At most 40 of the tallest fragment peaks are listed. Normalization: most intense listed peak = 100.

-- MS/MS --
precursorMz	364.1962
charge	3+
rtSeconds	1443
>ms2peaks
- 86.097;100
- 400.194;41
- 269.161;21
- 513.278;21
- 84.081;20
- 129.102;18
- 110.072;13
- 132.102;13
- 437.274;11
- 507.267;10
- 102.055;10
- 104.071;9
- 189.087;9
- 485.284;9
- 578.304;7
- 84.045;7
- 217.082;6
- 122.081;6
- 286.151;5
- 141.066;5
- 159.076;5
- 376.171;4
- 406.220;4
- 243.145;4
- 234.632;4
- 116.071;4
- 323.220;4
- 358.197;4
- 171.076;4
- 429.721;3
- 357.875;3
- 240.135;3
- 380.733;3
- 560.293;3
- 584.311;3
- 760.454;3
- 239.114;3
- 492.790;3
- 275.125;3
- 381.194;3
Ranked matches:
1) RENIATHHL (prob. 0.99)
Modified residues: none
Formula: C46H75N17O14
Theoretical neutral mass: 1089.5679 Da
Error: -1.1 ppm
Bond coverage: 7 of 8
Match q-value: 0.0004
Protein: Huntingtin (HTT, P42858)
Precursor neutral mass: 1089.567 Da
Order not fixed by the main ion series: R1-E2
Fragment annotation:
84.045 E-H2O immonium
86.097 L/I immonium
102.055 E immonium
110.072 H immonium
132.102 y1
239.114 TH internal
269.161 y2
275.125 HH internal
286.151 b2
376.171 THH internal
400.194 b3
406.220 y3
485.284 a4
507.267 y4
513.278 b4
560.293 y5-H2O
578.304 y5
584.311 b5

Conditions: Species of origin: Homo sapiens. The sample: strain: HMy2.C1R transfected with HLA-B*40:02; material: B lymphoblastoid cells; extract: HLA class I-bound peptides (W6/32 immunoaffinity, acid elution). Digestion: none; peptides measured without protease treatment. The fragmentation method was HCD, and the measurements were made on Q Exactive.